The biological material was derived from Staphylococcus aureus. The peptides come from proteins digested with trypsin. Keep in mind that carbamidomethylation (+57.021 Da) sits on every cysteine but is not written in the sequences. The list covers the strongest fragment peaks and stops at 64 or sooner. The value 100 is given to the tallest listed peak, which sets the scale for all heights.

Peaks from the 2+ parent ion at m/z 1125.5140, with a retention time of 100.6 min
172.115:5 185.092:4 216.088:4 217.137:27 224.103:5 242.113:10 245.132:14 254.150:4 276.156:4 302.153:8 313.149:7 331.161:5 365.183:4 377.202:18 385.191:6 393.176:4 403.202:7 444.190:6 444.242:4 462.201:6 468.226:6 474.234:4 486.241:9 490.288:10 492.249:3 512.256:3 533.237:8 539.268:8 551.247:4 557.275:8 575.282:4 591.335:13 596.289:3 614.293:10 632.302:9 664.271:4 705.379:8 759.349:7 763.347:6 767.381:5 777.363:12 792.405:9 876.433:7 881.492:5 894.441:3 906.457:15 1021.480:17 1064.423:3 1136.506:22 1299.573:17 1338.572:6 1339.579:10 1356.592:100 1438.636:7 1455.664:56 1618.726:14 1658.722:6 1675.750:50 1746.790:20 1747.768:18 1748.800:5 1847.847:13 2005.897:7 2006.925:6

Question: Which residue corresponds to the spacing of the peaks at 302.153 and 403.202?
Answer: Spacing 101.049 -> threonine (T), residue mass 101.048.

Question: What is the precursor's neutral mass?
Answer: Computed: 2249.013 Da. Method: (m/z − 1.00728) × 2.

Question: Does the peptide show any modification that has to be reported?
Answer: Negative.

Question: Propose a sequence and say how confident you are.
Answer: MIGTTAGYVGYDDNSNTLTEK
Conf.: 0.99

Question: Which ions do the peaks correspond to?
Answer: 217.137: a2, 245.132: b2, 276.156: y2, 302.153: b3, 331.161: internal GTTA, 377.202: y3, 385.191: b4-H2O, 393.176: internal TAGY, 403.202: b4, 486.241: b5-H2O, 490.288: y4, 557.275: b6-H2O, 575.282: b6, 591.335: y5, 614.293: b7-H2O, 632.302: b7, 705.379: y6, 777.363: b8-H2O, 792.405: y7, 876.433: b9-H2O, 894.441: b9, 906.457: y8, 1021.480: y9, 1136.506: y10, 1299.573: y11, 1338.572: y12-H2O, 1339.579: y12-NH3, 1356.592: y12, 1438.636: y13-NH3, 1455.664: y13, 1618.726: y14, 1658.722: y15-NH3, 1675.750: y15, 1746.790: y16, 1847.847: y17, 2005.897: y19

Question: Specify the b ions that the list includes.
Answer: b2, b3, b4, b6, b7 and b9.

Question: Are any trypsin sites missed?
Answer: Zero.

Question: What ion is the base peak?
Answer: mz=1356.592; ion=y12; description=the last 12 residues (GYDDNSNTLTEK), charge 1+